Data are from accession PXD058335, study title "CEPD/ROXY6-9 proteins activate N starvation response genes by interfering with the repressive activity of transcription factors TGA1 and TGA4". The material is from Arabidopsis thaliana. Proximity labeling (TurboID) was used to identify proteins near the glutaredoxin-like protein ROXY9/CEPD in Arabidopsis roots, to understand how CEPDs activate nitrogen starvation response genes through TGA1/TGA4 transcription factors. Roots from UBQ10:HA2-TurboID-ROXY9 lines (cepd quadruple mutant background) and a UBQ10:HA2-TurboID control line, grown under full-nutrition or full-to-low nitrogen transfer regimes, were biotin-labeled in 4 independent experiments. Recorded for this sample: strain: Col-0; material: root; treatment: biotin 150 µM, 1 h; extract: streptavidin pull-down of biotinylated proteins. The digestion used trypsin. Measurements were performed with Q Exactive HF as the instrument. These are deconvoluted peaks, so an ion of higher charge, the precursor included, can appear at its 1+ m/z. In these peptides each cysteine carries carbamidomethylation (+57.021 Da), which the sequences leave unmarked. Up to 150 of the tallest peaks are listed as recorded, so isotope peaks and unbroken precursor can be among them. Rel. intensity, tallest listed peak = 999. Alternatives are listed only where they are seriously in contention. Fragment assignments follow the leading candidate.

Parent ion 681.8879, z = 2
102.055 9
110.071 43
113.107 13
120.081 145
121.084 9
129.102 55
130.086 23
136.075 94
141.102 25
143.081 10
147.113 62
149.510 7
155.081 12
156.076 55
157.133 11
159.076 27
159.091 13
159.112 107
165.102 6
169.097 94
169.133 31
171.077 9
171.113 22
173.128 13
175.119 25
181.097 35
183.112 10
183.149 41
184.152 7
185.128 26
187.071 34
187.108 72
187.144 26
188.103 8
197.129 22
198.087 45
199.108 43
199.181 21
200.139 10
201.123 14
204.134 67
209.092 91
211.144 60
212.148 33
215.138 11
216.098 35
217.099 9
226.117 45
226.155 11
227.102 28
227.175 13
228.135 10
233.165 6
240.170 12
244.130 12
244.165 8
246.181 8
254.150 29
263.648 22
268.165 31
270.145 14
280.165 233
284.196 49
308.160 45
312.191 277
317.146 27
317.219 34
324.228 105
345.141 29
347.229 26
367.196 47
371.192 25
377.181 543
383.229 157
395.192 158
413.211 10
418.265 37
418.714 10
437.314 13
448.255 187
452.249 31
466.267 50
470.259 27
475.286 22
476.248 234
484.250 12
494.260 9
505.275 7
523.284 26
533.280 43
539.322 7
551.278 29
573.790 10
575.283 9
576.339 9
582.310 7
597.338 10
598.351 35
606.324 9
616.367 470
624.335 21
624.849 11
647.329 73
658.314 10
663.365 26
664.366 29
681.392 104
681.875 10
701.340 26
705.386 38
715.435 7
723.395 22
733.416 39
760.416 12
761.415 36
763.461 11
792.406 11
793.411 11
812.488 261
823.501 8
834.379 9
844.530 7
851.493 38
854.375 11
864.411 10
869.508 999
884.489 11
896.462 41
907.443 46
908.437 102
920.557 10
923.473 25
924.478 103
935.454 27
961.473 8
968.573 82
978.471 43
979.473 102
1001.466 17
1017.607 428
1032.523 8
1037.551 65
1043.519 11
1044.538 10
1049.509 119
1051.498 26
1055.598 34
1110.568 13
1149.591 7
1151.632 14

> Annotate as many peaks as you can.
147.113 y1 +K, 246.181 y2 +V, 347.229 y3 +T, 418.265 y4 +A, 616.367 y6 +PT, 715.435 y7 +V, 812.488 y8 +P, 869.508 y9 +G, 968.573 y10 +V, 209.092 b2 +[Gln->pyro-Glu]-QP, 308.160 b3 +V, 395.192 b4 +S, 494.260 b5 +V, 551.278 b6 +G, 129.102 y1-H2O, 130.086 y1-NH3, 598.351 y6-H2O, 851.493 y9-H2O, 377.181 b4-H2O, 476.248 b5-H2O, 181.097 a2, 280.165 a3, 367.196 a4, 466.267 a5, 523.284 a6, 155.081 internal-GP, 159.112 internal-VS-CO, 169.097 internal-VS-H2O, 169.133 internal-PV-CO, 171.113 internal-PT-CO, 173.128 internal-TV-CO, 183.112 internal-TV-H2O, 187.108 internal-VS, 197.129 internal-PV, 199.108 internal-PT, 201.123 internal-TV, 226.117 internal-SVG-H2O, 244.130 internal-SVG, 254.150 internal-VGP, 270.145 internal-PTA, 371.192 internal-PTAT, 383.229 internal-PVSV, 470.259 internal-PTATV

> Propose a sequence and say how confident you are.
[Gln->pyro-Glu]-QPVSVGPVPTATVK [99%]

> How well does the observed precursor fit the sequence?
Compared with the calculated m/z (681.8850), the error amounts to +4.2 ppm.

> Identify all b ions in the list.
b2, b3, b4, b5 and b6.

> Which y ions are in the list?
y1, y2, y3, y4, y6, y7, y8, y9 and y10.